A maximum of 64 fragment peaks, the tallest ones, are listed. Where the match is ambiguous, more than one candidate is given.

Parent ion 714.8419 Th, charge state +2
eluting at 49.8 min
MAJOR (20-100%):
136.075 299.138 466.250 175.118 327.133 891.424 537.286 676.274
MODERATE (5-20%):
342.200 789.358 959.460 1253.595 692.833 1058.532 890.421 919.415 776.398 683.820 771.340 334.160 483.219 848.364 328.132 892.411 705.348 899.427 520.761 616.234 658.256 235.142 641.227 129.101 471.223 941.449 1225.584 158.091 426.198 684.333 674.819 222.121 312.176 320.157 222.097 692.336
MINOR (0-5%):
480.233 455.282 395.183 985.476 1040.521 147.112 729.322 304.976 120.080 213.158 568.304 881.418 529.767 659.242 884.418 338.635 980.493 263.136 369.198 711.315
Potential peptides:
  YYVTIIDAPGHR and an aluminium ion in place of three protons (+23.958 Da), position not fixed by the fragments | very likely
Protein match: Elongation factor 1-alpha 1 (Eef1a1, P10126); Location: 85-96; Organism: Mus musculus; Measured neutral mass: 1427.669 Da
Labelled peaks: 175.118: y1 | 312.176: y2 | 369.198: y3 | 466.250: y4 | 537.286: y5 | 676.274: y6 | 338.635: y6²⁺ | 789.358: y7 | 395.183: y7²⁺ | 327.133: b2 | 426.198: b3 | 892.411: b7 | 158.091: y1-NH3 | 658.256: y6-H2O | 659.242: y6-NH3 | 771.340: y7-H2O | 884.418: y8-H2O | 985.476: y9-H2O | 299.138: a2 | 235.142: YV-CO internal | 263.136: YV internal | 136.075: imm(Y)

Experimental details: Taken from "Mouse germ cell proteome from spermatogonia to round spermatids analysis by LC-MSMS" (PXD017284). The sample was prepared from Mus musculus. Conditions of this sample: material: male germ cells; fraction: fraction 4. Proteins were digested with trypsin. Instrument = Q Exactive HF; fragmentation = HCD.